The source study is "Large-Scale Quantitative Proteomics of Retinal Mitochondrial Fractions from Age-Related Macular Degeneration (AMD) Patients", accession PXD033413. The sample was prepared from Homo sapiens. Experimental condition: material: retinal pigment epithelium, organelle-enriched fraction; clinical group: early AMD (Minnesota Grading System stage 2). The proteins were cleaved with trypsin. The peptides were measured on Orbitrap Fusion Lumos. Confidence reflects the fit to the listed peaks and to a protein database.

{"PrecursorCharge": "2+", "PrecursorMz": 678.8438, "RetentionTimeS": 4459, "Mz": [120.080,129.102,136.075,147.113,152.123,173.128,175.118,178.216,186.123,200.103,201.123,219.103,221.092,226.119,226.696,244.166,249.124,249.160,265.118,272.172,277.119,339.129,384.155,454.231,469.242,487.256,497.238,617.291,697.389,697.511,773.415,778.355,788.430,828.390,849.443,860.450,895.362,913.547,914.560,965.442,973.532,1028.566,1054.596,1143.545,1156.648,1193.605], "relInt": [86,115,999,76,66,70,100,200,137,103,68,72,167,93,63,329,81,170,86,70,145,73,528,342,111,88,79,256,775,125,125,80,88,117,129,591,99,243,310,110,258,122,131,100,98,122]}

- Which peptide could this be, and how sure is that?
  * YGYIYPLQDPK: firm, 99%

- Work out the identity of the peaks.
  y1-H2O at 129.102; imm Y at 136.075; y1 at 147.113; b2 at 221.092; y2 at 244.166; b3 at 384.155; int. PLQD at 454.231; y4-H2O at 469.242; y4 at 487.256; b4 at 497.238; y6 at 697.389; y7 at 860.450; y8 at 973.532